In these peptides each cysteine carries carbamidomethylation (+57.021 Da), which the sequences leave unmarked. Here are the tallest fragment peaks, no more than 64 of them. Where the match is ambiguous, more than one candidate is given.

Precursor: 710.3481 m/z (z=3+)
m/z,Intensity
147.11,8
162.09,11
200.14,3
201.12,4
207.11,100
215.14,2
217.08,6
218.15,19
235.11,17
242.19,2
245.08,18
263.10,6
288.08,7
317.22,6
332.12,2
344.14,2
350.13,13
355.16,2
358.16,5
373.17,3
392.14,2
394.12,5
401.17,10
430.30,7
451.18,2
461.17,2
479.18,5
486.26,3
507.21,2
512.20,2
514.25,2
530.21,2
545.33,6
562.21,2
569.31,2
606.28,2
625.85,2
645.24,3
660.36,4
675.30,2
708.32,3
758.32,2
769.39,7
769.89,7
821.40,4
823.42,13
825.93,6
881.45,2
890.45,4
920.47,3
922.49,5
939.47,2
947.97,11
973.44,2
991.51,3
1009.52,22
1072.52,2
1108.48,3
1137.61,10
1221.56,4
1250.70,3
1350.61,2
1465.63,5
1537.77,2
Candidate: SFDELGDDIKSVYDDLVAK
How sure: 99%
Modified residues: none
Chemical formula: C94H145N21O35
Monoisotopic mass: 2128.0212 Da
Residues the ladder does not order: S1-F2, G6-D8
Peak annotations: a2 207.11; y9 1009.52; y2 218.15; int(DE) 245.08; b2 235.11; b3 350.13; y7 823.42; y17^2 947.97; y10 1137.61; int(LGDD) 401.17; y1 147.11; y14^2 M+1 769.89; int(GDD) 288.08; y14^2 769.39; y4 430.30; y5 545.33; y3 317.22; y15^2 825.93; int(FD) 263.10; int(DE-28) 217.08; y8 922.49; int(DEL) 358.16; int(YDD) 394.12; b4 479.18; y6 660.36; y2-17 201.12; y16^2 890.45; y2-18 200.14; y11 1250.70; y9-18 991.51; int(FDE) 392.14; y10^2 569.31; y14 1537.77; int(YDDL) 507.21; int(DDI) 344.14; y16-18^2 881.45; b4-18 461.17; a4 451.18; y11^2 625.85; int(IK) 242.19; b3-18 332.12

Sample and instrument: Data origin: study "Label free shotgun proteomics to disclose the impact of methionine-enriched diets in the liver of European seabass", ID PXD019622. Taxonomy: Dicentrarchus labrax. Experimental condition: material: liver; time: 85 days of feeding. Peptides were generated by digestion with trypsin. Instrument used: Q Exactive.